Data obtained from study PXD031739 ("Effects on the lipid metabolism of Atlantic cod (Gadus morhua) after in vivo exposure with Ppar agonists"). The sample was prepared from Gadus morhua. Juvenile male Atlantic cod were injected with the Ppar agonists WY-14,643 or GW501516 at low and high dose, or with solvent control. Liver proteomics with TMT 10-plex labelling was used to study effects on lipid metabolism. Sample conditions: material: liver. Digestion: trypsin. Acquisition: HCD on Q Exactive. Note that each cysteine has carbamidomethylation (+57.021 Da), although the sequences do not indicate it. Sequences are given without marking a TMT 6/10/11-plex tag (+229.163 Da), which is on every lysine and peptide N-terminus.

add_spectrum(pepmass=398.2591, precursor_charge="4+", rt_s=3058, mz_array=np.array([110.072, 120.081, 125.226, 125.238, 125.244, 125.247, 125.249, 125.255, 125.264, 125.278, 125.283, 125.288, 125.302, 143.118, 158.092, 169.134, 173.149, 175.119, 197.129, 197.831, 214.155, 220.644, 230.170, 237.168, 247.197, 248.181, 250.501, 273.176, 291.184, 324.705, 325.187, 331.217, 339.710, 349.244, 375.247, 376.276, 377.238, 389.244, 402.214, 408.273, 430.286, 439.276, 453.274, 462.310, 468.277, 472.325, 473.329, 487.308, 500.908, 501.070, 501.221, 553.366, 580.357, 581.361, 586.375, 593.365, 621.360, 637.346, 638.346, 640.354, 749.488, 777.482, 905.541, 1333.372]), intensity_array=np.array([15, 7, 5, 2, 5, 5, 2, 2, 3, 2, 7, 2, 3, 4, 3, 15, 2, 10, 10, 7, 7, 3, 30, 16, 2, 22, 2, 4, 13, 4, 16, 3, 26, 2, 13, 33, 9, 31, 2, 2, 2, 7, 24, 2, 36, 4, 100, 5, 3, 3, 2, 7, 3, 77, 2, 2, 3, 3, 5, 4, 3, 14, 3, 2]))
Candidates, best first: {"THLPVQLVPK": "high, 99%"}
Modified residues: only the fixed ones; Elemental formula: C69[13C]8H130N16[15N]2O17; Theoretical neutral mass: 1589.0070 Da; Error: +0.2 ppm; Share of listed intensity explained: 70%; Cleavages seen: 8 of 9; Protein: Sulfotransferase (LOC115558959, A0A8C4ZZ11); Protein's organism: Gadus morhua; Neutral mass: 1589.007 Da; Order taken from the database: L7-V8
Assigned peaks:
110.07 imm(H)
169.13 int. PV-CO
197.13 int. PV
230.17 whole tag
237.17 y2 2+
291.18 b3 2+
325.19 int. PVQ
331.22 b1
339.71 b4 2+
376.28 y1
389.24 b5 2+
453.27 b6 2+
468.28 b2
473.33 y2
553.37 a3
581.36 b3
749.49 a5
777.48 b5
905.54 b6